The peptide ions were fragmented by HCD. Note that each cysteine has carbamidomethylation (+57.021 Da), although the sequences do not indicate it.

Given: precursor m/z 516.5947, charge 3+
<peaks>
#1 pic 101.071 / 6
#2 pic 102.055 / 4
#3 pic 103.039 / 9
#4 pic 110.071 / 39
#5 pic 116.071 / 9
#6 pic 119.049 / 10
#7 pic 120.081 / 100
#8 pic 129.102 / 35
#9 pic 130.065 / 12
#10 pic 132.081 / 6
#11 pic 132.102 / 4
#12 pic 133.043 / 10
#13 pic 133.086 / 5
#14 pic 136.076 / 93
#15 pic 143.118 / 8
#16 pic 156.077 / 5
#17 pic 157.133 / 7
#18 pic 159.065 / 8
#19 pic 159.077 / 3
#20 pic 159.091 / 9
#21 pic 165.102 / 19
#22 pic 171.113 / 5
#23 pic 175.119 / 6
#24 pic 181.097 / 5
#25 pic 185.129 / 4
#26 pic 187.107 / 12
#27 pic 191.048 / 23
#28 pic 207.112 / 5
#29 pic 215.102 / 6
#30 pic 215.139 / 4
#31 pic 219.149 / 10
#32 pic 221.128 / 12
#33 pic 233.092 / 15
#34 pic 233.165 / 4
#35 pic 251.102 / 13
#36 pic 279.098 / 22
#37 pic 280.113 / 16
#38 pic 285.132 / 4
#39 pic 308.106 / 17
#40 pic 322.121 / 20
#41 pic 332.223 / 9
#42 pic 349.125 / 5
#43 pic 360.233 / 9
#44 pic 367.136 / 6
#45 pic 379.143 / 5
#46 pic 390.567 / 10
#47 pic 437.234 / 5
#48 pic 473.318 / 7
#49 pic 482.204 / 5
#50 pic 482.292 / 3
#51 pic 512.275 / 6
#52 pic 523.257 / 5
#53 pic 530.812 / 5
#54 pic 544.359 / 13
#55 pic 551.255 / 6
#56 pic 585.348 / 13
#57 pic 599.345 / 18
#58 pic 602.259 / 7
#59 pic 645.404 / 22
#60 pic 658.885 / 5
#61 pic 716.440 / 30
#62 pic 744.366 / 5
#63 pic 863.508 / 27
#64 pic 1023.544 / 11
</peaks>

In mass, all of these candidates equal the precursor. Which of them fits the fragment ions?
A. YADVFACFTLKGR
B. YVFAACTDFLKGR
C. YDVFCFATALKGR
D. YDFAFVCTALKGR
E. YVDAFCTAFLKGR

C
Count of matched b and y ions: 3 for A, 3 for B, 10 for C, 6 for D and 3 for E.

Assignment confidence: confident, 99%
Peaks accounted for:
175.119: y(1)
360.233: y(3)
473.318: y(4)
544.359: y(5)
645.404: y(6)
716.440: y(7)
863.508: y(8)
1023.544: y(9)
512.275: y(9) 2+
279.098: b(2)
251.102: a(2)
157.133: internal AL-CO
185.129: internal AL
187.107: internal DV-CO
215.102: internal DV
280.113: internal FC-CO
308.106: internal FC
379.143: internal CFA
120.081: Imm-F
133.043: Imm-C(cam)
136.076: Imm-Y